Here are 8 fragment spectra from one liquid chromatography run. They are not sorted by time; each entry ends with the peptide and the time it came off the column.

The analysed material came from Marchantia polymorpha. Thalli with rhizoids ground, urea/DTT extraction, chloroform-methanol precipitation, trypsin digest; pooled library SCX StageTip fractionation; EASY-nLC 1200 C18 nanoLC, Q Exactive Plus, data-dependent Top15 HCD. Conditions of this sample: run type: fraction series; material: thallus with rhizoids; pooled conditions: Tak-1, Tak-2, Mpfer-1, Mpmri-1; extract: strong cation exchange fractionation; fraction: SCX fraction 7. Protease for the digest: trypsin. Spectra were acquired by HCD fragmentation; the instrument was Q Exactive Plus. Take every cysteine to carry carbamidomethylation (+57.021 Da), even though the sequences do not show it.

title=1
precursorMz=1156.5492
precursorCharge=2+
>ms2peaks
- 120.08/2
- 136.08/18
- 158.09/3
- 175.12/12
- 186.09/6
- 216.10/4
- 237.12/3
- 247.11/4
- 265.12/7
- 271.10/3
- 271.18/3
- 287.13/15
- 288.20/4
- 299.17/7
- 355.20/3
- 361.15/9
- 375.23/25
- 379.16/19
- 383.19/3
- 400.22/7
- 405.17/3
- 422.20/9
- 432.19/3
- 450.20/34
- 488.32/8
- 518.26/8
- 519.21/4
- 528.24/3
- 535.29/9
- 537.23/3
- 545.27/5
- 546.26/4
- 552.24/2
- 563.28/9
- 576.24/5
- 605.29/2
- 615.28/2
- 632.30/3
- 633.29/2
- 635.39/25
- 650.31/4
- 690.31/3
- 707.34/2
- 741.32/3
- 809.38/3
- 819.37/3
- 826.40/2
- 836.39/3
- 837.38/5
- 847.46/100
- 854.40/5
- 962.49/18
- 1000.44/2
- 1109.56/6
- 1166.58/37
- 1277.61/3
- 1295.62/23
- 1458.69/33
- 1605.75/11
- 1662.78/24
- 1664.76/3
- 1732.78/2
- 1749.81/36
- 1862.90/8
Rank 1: YTNALSGFYEGFDPDFISIR [high]
Ion assignments: 120.08 -> Imm-F, 136.08 -> Imm-Y, 158.09 -> y1-NH3, 175.12 -> y1, 186.09 -> internal NA, 216.10 -> internal TN, 237.12 -> a2, 247.11 -> b2-H2O, 265.12 -> b2, 271.18 -> y2-NH3, 287.13 -> internal TNA, 288.20 -> y2, 299.17 -> internal NAL, 361.15 -> b3-H2O, 375.23 -> y3, 379.16 -> b3, 400.22 -> internal TNAL, 422.20 -> a4, 432.19 -> b4-H2O, 450.20 -> b4, 488.32 -> y4, 535.29 -> a5, 545.27 -> b5-H2O, 546.26 -> b5-NH3, 563.28 -> b5, 632.30 -> b6-H2O, 633.29 -> b6-NH3, 635.39 -> y5, 650.31 -> b6, 690.31 -> b7-NH3, 707.34 -> b7, 836.39 -> b8-H2O, 837.38 -> b8-NH3, 847.46 -> y7, 854.40 -> b8, 962.49 -> y8, 1000.44 -> b9-NH3, 1109.56 -> y9, 1166.58 -> y10, 1277.61 -> y11-H2O, 1295.62 -> y11, 1458.69 -> y12, 1605.75 -> y13, 1662.78 -> y14, 1732.78 -> y15-NH3, 1749.81 -> y15, 1862.90 -> y16
RT: 96.6 min

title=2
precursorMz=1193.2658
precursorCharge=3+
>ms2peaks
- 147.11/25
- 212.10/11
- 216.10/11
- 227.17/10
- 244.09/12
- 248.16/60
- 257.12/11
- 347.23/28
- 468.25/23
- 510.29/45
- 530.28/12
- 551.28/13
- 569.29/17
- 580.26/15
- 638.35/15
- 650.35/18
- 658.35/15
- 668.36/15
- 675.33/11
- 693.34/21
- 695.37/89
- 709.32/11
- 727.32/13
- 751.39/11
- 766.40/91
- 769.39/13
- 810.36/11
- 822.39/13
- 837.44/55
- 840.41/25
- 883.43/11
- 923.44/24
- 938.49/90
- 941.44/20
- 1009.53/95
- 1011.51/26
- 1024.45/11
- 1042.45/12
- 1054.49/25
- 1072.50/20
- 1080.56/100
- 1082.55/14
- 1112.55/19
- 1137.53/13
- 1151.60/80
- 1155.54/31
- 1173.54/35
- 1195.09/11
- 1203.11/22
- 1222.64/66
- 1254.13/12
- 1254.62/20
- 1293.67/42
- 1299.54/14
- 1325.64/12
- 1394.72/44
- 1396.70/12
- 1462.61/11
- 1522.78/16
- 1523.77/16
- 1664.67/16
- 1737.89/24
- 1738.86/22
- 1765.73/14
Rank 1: ILSSEYFTMTPELQTVSQQTAAAAATAAGQYVTK [high]
Ion assignments: 147.11 -> y1, 216.10 -> internal SQ, 227.17 -> b2, 248.16 -> y2, 257.12 -> internal QQ, 347.23 -> y3, 468.25 -> internal PELQ, 510.29 -> y4, 530.28 -> b5, 569.29 -> internal PELQT, 638.35 -> y5, 668.36 -> internal PELQTV, 675.33 -> b6-H2O, 693.34 -> b6, 695.37 -> y6, 766.40 -> y7, 837.44 -> y8, 840.41 -> b7, 923.44 -> b8-H2O, 938.49 -> y9, 1009.53 -> y10, 1054.49 -> b9-H2O, 1072.50 -> b9, 1080.56 -> y11, 1151.60 -> y12, 1155.54 -> b10-H2O, 1173.54 -> b10, 1203.11 -> y24++, 1222.64 -> y13, 1293.67 -> y14, 1394.72 -> y15, 1522.78 -> y16, 1523.77 -> y16 isotope
RT: 96.7 min

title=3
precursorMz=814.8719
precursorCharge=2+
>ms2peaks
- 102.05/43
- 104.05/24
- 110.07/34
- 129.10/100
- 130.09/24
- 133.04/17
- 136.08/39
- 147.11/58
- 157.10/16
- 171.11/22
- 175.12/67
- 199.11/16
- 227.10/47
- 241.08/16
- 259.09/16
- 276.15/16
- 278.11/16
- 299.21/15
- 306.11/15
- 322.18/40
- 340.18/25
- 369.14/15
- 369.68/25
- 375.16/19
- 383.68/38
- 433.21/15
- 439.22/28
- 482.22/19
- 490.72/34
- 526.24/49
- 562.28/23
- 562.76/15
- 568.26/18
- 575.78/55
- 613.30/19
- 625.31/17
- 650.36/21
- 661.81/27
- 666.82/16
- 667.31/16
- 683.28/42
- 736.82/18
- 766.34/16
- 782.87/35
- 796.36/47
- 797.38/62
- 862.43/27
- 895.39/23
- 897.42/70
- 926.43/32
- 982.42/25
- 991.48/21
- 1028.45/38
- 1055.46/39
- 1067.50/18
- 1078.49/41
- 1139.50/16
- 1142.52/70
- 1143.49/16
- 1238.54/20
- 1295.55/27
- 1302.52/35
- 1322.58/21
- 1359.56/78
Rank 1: VGIGCSEEM[Oxidation]NTLFR [high]
Ion assignments: 102.05 -> Imm-E, 104.05 -> Imm-M, 129.10 -> a2, 133.04 -> Imm-C(cam), 157.10 -> b2, 175.12 -> y1, 322.18 -> y2, 650.36 -> y5, 736.82 -> y12++, 782.87 -> prec-CH4SO++, 926.43 -> y7, 991.48 -> y8-CH4SO, 1142.52 -> y9, 1238.54 -> y10-CH4SO, 1302.52 -> y10, 1359.56 -> y11
RT: 70.1 min

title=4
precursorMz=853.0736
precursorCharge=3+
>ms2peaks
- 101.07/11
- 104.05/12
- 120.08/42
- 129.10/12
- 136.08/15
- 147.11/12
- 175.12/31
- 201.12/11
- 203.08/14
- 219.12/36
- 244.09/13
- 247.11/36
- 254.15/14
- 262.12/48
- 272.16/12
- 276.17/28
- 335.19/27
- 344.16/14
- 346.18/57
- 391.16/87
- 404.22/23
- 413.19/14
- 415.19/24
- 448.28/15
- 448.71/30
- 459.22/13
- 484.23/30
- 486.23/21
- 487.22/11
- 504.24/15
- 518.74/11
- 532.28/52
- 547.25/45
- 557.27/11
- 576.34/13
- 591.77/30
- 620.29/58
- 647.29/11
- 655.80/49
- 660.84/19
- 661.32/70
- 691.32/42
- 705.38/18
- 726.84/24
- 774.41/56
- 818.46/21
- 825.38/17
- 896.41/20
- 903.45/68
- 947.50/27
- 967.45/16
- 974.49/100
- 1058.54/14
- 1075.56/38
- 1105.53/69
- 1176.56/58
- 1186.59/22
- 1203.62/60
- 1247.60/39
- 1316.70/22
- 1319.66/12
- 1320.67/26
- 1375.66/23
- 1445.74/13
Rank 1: M[Oxidation]VVSTYQAASGAGAAAMAELEQQTR [high]
Ion assignments: 101.07 -> Imm-Q, 104.05 -> Imm-M, 136.08 -> Imm-Y, 175.12 -> y1, 203.08 -> internal AM, 219.12 -> a2, 247.11 -> b2, 276.17 -> y2, 346.18 -> b3, 404.22 -> y3, 532.28 -> y4, 661.32 -> y5, 774.41 -> y6, 825.38 -> b7, 896.41 -> b8, 903.45 -> y7, 967.45 -> b9, 974.49 -> y8, 1105.53 -> y9, 1176.56 -> y10, 1247.60 -> y11, 1375.66 -> y13
RT: 85.2 min

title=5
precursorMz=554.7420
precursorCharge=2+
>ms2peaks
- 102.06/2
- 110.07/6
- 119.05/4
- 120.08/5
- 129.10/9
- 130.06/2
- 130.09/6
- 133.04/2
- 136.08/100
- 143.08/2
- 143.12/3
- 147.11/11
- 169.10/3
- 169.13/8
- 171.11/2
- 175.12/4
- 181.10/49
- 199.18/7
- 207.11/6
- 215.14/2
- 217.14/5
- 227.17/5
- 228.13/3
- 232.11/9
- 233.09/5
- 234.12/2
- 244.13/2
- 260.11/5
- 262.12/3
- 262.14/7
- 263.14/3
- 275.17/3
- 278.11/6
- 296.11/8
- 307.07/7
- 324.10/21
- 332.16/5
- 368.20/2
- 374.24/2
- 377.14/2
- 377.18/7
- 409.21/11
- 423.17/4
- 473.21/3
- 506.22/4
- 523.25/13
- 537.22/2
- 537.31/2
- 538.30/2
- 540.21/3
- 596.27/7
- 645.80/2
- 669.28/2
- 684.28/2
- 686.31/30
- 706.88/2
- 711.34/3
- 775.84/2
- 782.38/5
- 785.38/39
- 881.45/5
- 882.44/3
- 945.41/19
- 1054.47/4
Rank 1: YCVYNFDK [high]
Ion assignments: 120.08 -> Imm-F, 129.10 -> y1-H2O, 130.09 -> y1-NH3, 133.04 -> Imm-C(cam), 136.08 -> Imm-Y, 147.11 -> y1, 232.11 -> internal CV-CO, 234.12 -> internal NF-CO, 244.13 -> y2-H2O, 260.11 -> internal CV, 262.12 -> internal NF, 262.14 -> y2, 263.14 -> internal VY, 278.11 -> internal YN, 296.11 -> a2, 324.10 -> b2, 377.14 -> internal NFD, 377.18 -> internal VYN, 409.21 -> y3, 423.17 -> b3, 473.21 -> y7++, 506.22 -> y4-NH3, 523.25 -> y4, 540.21 -> internal YNFD, 669.28 -> y5-NH3, 686.31 -> y5, 785.38 -> y6, 945.41 -> y7
RT: 57.0 min

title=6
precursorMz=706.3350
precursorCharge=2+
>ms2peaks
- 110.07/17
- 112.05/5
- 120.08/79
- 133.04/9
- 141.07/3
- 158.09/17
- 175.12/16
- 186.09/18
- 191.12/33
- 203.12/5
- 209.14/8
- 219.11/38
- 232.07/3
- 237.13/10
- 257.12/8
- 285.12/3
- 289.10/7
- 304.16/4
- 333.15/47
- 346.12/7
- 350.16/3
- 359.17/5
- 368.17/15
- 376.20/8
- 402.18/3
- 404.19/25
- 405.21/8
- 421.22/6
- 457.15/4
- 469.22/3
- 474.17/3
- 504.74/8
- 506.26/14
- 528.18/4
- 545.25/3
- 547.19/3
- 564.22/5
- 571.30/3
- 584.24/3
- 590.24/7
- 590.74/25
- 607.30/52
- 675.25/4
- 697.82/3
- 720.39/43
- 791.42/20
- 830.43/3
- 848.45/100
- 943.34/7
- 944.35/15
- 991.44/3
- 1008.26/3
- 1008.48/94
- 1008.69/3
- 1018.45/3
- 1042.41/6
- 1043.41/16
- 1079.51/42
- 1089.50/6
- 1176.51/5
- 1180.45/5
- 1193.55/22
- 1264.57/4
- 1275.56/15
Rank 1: FANACGAITTTER [high]
Ion assignments: 120.08 -> Imm-F, 133.04 -> Imm-C(cam), 158.09 -> y1-NH3, 175.12 -> y1, 186.09 -> internal AN, 191.12 -> a2, 219.11 -> b2, 232.07 -> internal AC, 257.12 -> internal ANA, 289.10 -> internal ACG, 304.16 -> y2, 333.15 -> b3, 346.12 -> internal NAC, 376.20 -> a4, 402.18 -> internal CGAI, 404.19 -> b4, 405.21 -> y3, 504.74 -> y9++, 506.26 -> y4, 547.19 -> b5-NH3, 564.22 -> b5, 607.30 -> y5, 675.25 -> b7-NH3, 697.82 -> prec-NH3++, 720.39 -> y6, 791.42 -> y7, 830.43 -> y8-H2O, 848.45 -> y8, 991.44 -> y9-NH3, 1008.48 -> y9, 1079.51 -> y10, 1193.55 -> y11
Probable second peptide in the scan: MVHVEDDDMYR, charge 2, m/z 705.29; its peaks: 368.17 -> b3, 469.22 -> y3, 943.34 -> y7, 1042.41 -> y8
RT: 45.0 min

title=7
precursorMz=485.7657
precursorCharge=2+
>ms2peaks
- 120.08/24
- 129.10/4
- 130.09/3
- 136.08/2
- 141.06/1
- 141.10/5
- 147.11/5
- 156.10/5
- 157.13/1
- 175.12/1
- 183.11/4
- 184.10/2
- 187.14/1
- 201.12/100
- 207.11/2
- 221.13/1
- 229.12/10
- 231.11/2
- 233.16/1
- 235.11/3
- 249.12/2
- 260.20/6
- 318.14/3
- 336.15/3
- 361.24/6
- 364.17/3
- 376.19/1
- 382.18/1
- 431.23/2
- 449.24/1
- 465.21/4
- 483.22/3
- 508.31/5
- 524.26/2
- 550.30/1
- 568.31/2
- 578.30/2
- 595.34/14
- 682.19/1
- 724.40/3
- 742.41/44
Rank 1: DIFSFTLK [high]
Ion assignments: 120.08 -> Imm-F, 129.10 -> y1-H2O, 130.09 -> y1-NH3, 147.11 -> y1, 201.12 -> a2, 207.11 -> internal FS-CO, 221.13 -> internal FT-CO, 229.12 -> b2, 231.11 -> internal FT-H2O, 235.11 -> internal FS, 249.12 -> internal FT, 260.20 -> y2, 318.14 -> internal SFT-H2O, 336.15 -> internal SFT, 361.24 -> y3, 364.17 -> internal FSF-H2O, 376.19 -> b3, 382.18 -> internal FSF, 449.24 -> internal SFTL, 483.22 -> internal FSFT, 508.31 -> y4, 595.34 -> y5, 724.40 -> y6-H2O, 742.41 -> y6
RT: 87.1 min

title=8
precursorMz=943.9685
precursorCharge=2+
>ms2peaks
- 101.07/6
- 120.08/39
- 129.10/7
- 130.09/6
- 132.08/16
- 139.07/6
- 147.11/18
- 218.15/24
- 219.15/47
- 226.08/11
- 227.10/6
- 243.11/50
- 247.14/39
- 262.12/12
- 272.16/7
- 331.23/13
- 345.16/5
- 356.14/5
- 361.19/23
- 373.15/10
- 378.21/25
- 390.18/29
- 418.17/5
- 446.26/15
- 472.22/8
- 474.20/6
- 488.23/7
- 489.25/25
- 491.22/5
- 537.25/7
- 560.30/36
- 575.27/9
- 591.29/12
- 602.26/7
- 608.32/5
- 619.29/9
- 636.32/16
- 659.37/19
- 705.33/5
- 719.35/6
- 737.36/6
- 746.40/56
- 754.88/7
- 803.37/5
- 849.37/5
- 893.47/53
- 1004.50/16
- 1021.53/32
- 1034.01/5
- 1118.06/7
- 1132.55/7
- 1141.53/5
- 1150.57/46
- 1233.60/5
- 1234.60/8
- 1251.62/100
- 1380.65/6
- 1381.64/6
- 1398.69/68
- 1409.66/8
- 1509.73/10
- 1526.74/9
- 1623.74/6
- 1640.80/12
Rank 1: VFNQFTEQFSVNDLAK [high]
Ion assignments: 101.07 -> Imm-Q, 120.08 -> Imm-F, 129.10 -> y1-H2O, 130.09 -> y1-NH3, 147.11 -> y1, 218.15 -> y2, 219.15 -> a2, 243.11 -> internal NQ, 247.14 -> b2, 262.12 -> internal FN, 331.23 -> y3, 361.19 -> b3, 390.18 -> internal FNQ, 446.26 -> y4, 472.22 -> b4-NH3, 489.25 -> b4, 491.22 -> internal NQFT, 537.25 -> internal FNQF, 560.30 -> y5, 608.32 -> a5, 619.29 -> b5-NH3, 636.32 -> b5, 659.37 -> y6, 719.35 -> b6-H2O, 737.36 -> b6, 746.40 -> y7, 754.88 -> y13-H2O++, 849.37 -> b7-NH3, 893.47 -> y8, 1004.50 -> y9-NH3, 1021.53 -> y9, 1132.55 -> y10-H2O, 1141.53 -> b9, 1150.57 -> y10, 1234.60 -> y11-NH3, 1251.62 -> y11, 1398.69 -> y12, 1509.73 -> y13-NH3, 1526.74 -> y13, 1640.80 -> y14
RT: 84.9 min